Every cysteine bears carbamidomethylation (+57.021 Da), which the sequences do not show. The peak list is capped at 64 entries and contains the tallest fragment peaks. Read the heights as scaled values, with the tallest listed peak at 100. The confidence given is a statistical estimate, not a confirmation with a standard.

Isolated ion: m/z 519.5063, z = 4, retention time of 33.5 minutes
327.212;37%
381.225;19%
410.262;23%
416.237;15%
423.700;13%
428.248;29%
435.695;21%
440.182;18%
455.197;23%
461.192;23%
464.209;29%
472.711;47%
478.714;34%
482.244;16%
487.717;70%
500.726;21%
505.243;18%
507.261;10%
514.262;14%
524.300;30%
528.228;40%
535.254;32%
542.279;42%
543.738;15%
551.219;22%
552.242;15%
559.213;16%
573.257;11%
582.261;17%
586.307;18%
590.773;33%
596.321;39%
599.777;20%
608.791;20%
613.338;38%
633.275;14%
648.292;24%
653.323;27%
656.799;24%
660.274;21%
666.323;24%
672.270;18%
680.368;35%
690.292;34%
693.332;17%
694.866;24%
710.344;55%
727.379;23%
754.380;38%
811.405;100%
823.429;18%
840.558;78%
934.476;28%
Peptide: GGRGFGGRGGGPGFGPGGPGFGGR
Confidence: about even, 40%
Observed mass: 2073.996 Da
What each peak is: b12++ = 507.261; b6-H2O+ = 514.262; y14++ = 608.791; b8-H2O+ = 727.379; b20-H2O++ = 811.405

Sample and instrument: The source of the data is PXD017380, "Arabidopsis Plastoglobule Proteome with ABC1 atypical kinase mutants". The sample was prepared from Arabidopsis thaliana. Recorded for this sample: strain: Col-0; time: 2.5 weeks growth; medium: soil, 16 hour photoperiod. Digestion enzyme: trypsin. Instrument = Q Exactive.